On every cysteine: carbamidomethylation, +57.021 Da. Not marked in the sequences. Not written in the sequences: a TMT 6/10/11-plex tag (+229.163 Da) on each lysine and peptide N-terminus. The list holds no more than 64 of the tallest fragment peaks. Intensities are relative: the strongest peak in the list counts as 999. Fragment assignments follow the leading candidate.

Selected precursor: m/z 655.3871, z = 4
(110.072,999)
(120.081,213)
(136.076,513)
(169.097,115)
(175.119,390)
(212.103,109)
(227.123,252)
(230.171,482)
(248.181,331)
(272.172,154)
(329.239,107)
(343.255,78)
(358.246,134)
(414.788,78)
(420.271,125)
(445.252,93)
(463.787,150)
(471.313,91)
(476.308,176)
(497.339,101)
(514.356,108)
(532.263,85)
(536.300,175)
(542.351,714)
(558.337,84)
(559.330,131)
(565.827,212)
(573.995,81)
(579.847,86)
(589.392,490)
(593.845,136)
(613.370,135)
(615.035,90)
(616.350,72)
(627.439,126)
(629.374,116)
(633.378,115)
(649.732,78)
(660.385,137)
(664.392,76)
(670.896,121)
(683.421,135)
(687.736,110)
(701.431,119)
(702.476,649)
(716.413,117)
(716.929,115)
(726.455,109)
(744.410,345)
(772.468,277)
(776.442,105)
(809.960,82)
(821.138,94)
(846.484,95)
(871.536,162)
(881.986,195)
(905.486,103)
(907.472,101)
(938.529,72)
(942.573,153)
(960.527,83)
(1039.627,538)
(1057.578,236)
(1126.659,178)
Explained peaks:
  175.12 y1 +R
  445.25 y4 +AAQ
  558.34 y5 +I
  629.37 y6 +A
  776.44 y7 +F
  905.49 y8 +E
  660.39 y10^2 +GK
  716.93 y11^2 +L
  809.96 y13^2 +GE
  881.99 y15^2 +GS
  938.53 y16^2 +L
  593.85 b9^2
  615.04 b13^3
  687.74 b15^3 +FA
  613.37 b3-NH3
  726.46 b4-NH3
  420.27 b5-NH3^2
  1039.63 b8-H2O
  120.08 F immonium
  230.17 cleaved tag
Matches: {"RLMLLGSGELGKEFAIAAQR": 0.99}
Error: +1.9 ppm | Explained intensity: 28% | Bond coverage: 11 of 19 | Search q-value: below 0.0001 | Protein: Formate-dependent phosphoribosylglycinamide formyltransferase (purT, Q31QP9) | Position in protein: 10-29 | Taxon: Synechococcus elongatus
Looks chimeric with: VFLLHSPAVASVQVLR, 3+, precursor 655.73. Ions: b2 476.31, b3 589.39, y6 701.43, b4 702.48, y7 772.47, y8 871.54, y9 942.57, y11 1126.66

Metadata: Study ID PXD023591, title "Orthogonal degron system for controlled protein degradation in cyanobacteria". Sample source (organism): Synechococcus elongatus PCC 7942 = FACHB-805. Proteins were cut into peptides with trypsin.